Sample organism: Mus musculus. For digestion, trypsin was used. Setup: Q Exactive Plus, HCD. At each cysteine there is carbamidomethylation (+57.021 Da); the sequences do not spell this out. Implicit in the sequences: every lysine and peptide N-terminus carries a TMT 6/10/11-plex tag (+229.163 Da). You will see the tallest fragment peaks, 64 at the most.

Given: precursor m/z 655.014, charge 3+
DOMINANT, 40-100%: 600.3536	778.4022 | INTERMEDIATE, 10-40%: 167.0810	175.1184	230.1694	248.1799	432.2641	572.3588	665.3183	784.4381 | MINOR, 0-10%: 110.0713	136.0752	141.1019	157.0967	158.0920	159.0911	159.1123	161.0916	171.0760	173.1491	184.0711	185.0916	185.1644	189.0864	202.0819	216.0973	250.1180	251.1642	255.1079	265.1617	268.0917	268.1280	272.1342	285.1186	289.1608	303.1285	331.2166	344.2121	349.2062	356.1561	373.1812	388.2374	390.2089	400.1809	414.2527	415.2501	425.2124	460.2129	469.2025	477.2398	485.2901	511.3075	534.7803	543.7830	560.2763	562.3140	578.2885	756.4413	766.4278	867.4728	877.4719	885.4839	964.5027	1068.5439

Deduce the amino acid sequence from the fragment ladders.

Precursor record: m/z 655.014 | charge 3+ | neutral mass 1962.020 Da.

y ions, from the C-terminus, starting at water plus a proton (19.018):
y1 175.1184: +156.1006 = R
y2 289.1608: +114.0424 = N
y3 390.2089: +101.0481 = T
y4 477.2398: +87.0309 = S
y5 578.2885: +101.0487 = T
y6 665.3183: +87.0298 = S
y7 778.4022: +113.0839 = L/I
y8 877.4719: +99.0697 = V
y9 964.5027: +87.0308 = S
Difference between MH+ and the last y ion: 998.52 = an unresolved gap

b series, N-terminal end first, starting from the mass of a proton (1.007):
b1 331.2166: +330.2093 = T with the terminal +229.16
b2 432.2641: +101.0475 = T
b4 600.3536: +168.0895 = a gap that could be A + P
b6 784.4381: +184.0845 = a gap that could be P + S
b7 885.4839: +101.0458 = T

From b 885.4839, y 964.5027 and the neutral mass: 114.05 = N

Putting the steps together: TT<gap 168.0895><gap 184.0845>TNSVLSTSTNR. This is not a full sequence. L stands for leucine or isoleucine, which have the same mass.

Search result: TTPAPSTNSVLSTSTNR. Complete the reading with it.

PA weighs 168.090, for the gap of 168.0895.
PS weighs 184.085, for the gap of 184.0845.
The peptide's calculated mass is 1962.022 Da.

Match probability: 0.99
Identified fragments: internal PS-CO (157.10), y1-NH3+ (158.09), internal ST-CO (161.09), internal PS-H2O (167.08), internal ST-H2O (171.08), y1+ (175.12), internal NS-H2O (184.07), internal PS (185.09), internal ST (189.09), internal NS (202.08), internal TN (216.10), intact tag (230.17), y2-NH3+ (272.13), internal STN-H2O (285.12), y2+ (289.16), internal STN (303.13), b1+ (331.22), y3-NH3+ (373.18), y3+ (390.21), internal PSTN (400.18), b2-H2O+ (414.25), b2+ (432.26), y4-NH3+ (460.21), y4+ (477.24), b3-H2O+ (511.31), y5-H2O+ (560.28), a4+ (572.36), y5+ (578.29), b4+ (600.35), y6+ (665.32), a6+ (756.44), b6-H2O+ (766.43), y7+ (778.40), b6+ (784.44), b7-H2O+ (867.47), y8+ (877.47), b7+ (885.48), y9+ (964.50), b9-H2O+ (1068.54)